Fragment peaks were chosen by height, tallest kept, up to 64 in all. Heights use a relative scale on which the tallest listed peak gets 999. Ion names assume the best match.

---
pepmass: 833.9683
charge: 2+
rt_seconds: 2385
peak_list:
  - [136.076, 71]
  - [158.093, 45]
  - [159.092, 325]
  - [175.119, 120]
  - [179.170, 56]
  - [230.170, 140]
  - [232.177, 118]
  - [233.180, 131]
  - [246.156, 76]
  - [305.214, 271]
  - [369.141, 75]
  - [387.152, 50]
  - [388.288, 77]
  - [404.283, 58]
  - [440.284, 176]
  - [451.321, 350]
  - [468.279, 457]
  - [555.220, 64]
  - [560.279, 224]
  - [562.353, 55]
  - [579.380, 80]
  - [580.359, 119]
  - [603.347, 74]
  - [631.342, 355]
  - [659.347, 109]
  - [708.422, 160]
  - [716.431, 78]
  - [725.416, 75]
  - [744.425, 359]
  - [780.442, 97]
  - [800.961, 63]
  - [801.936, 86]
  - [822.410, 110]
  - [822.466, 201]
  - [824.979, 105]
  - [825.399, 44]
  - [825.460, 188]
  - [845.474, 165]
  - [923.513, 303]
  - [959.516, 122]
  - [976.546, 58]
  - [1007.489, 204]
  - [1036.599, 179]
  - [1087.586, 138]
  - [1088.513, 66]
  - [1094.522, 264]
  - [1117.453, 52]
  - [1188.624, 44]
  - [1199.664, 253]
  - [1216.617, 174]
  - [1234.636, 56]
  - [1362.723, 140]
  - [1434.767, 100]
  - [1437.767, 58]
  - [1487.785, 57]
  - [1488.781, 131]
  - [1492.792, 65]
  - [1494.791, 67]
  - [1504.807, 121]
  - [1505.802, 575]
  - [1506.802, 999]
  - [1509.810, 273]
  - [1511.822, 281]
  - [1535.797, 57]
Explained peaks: 451.321 -> y1 +K[TMTpro]; 580.359 -> y2 +E; 708.422 -> y3 +Q; 822.466 -> y4 +N; 923.513 -> y5 +T; 1036.599 -> y6 +L; 1199.664 -> y7 +Y; 468.279 -> b1 +[TMTpro]-Y; 631.342 -> b2 +Y; 744.425 -> b3 +L; 845.474 -> b4 +T; 959.516 -> b5 +N; 1216.617 -> b7 +QE; 562.353 -> y2-H2O; 440.284 -> a1; 603.347 -> a2; 716.431 -> a3; 1188.624 -> a7; 825.460 -> parent-NH3++; 136.076 -> immonium Y; 305.214 -> cleaved tag
Rank 1: [TMTpro]-YYLTNQEK[TMTpro] [0.99]
Modified residues: a TMTpro tag on the N-terminus and a TMTpro tag on K8
Precursor mass error: -0.2 ppm
Share of listed intensity explained: 41%
Protein: Phosphatidylinositol 3-kinase catalytic subunit type 3 (Pik3c3, Q6PF93)

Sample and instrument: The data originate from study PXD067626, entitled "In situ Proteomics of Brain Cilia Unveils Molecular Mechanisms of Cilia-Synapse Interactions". Biological source: Mus musculus. The proteins were cleaved with trypsin. Fragmentation | HCD.